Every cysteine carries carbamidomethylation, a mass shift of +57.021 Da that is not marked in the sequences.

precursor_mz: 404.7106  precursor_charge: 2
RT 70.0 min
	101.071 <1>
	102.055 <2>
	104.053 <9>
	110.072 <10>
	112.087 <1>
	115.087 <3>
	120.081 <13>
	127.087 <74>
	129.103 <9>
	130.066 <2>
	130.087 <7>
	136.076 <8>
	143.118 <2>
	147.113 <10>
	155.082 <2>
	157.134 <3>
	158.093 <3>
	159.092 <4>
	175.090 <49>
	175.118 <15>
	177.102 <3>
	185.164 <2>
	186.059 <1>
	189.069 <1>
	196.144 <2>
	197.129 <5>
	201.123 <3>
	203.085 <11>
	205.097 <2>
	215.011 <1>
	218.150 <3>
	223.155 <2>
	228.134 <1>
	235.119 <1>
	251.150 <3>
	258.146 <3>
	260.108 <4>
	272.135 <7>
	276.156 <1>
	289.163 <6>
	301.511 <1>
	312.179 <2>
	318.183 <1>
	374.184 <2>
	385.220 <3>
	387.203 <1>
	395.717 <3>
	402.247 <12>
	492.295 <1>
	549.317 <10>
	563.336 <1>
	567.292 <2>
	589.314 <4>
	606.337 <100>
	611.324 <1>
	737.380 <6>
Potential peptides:
#1 AMGFINR - 50%
#2 AMGFLNR - 50%
Assigned peaks for the first candidate:
175.118	y1
289.163	y2
402.247	y3
549.317	y4
606.337	y5
737.380	y6
203.085	b2
260.108	b3
158.093	y1-NH3
272.135	y2-NH3
385.220	y3-NH3
589.314	y5-NH3
175.090	a2
177.102	internal GF-CO
189.069	internal MG
205.097	internal GF
228.134	internal IN
318.183	internal GFI
104.053	M immonium
112.087	R-NH3 immonium
120.081	F immonium

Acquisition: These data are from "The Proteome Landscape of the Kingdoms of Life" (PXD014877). Enzyme: trypsin. Fragment spectra were generated by HCD and measured on Q Exactive.